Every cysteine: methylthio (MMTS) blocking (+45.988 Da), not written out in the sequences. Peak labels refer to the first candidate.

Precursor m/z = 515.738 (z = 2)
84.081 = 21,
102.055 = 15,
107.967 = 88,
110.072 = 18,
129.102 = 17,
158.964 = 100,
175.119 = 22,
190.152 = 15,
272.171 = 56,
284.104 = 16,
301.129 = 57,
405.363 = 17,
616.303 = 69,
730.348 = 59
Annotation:
* 102.055 = imm. E
* 110.072 = imm. H
* 175.119 = y1
* 301.129 = b2
* 616.303 = y5
* 730.348 = y6
Sequence: YHNPETNR [0.90]
Modifications: none
Calculated mass: 1029.4628 Da
Backbone bonds with an ion: 3 of 7
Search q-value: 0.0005
Protein match: Glycerol-3-phosphate O-acyltransferase 1 (SCT1, P32784)
Location: 321-328

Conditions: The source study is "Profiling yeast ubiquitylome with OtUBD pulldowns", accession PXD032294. The sample is from Saccharomyces cerevisiae. The sample: material: whole cell lysate, affinity pulldown eluate; medium: YPD; time: mid-exponential phase. Proteolysis: trypsin. The instrument in this experiment was Q Exactive.